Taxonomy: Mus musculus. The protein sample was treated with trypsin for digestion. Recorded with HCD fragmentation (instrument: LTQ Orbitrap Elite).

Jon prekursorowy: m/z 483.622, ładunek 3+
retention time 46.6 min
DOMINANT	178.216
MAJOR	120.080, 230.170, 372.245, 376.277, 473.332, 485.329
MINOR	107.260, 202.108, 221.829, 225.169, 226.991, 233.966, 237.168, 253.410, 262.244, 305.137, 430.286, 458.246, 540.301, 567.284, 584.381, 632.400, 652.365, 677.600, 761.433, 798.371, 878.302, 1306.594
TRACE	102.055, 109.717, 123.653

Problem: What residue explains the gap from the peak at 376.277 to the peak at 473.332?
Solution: The difference is 97.055, which corresponds to proline (P), residue mass 97.053.

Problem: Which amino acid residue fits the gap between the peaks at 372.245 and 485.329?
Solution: Measured gap 113.084 versus residue mass 113.084: a match to leucine or isoleucine (L/I).

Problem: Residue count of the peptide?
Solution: Its length is 9 residues.

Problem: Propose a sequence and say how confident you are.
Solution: (tmt)-AALFENTPK(tmt) 0.99

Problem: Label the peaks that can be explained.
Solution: imm(E) (102.055), imm(F) (120.080), intact tag (230.170), y2++ (237.168), b2 (372.245), y1 (376.277), y2 (473.332), b3 (485.329), b4 (632.400), b5 (761.433)